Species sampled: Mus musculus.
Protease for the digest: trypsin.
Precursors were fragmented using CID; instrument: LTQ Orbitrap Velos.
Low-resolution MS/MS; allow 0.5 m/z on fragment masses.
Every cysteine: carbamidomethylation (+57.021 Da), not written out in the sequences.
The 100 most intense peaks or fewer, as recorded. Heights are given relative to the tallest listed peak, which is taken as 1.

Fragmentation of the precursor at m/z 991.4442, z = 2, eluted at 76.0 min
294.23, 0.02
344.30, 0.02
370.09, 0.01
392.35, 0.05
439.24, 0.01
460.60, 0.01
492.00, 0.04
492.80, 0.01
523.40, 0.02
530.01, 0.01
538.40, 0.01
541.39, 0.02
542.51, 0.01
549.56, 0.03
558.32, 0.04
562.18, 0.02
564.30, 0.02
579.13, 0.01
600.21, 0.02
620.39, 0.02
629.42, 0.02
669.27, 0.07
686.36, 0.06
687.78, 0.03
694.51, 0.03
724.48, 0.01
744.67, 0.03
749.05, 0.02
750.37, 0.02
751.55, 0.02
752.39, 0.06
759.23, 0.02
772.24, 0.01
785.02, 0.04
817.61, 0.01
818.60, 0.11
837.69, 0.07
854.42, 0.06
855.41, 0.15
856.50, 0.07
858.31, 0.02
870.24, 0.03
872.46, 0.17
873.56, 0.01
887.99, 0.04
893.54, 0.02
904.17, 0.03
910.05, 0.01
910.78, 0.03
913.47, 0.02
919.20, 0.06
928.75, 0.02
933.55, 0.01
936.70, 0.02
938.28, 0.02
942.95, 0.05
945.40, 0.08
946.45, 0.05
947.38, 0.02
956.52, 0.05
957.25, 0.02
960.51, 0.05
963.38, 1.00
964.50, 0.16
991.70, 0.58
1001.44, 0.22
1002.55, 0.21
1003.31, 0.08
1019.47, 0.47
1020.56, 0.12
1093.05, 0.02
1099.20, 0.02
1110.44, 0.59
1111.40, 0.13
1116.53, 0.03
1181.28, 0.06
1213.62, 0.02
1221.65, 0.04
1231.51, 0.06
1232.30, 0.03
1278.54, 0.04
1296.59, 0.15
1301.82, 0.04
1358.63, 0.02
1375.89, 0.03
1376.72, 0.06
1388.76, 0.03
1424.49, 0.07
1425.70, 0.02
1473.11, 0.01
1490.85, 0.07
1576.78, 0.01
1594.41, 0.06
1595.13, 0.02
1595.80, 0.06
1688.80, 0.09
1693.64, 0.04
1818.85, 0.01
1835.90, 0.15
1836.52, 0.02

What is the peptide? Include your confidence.
SNSVGIQDAFPDGSDPTFQ (99%)

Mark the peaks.
294.23	y2
694.51	y6
963.38	y9
1110.44	y10
1296.59	y12
558.32	b6
686.36	b7
872.46	b9
1019.47	b10
1116.53	b11
1231.51	b12
1490.85	b15
1688.80	b17
1835.90	b18
945.40	y9-H2O
1278.54	y12-H2O
669.27	b7-NH3
854.42	b9-H2O
855.41	b9-NH3
1001.44	b10-H2O
1358.63	b14-NH3
856.50	b9-NH3 isotope
873.56	b9 isotope
964.50	y9 isotope
1020.56	b10 isotope
1111.40	y10 isotope

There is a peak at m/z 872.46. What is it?
Ion: b9. m/z: 872.46. Corresponds to the first 9 residues (SNSVGIQDA), charge 1+.

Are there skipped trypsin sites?
Zero missed sites.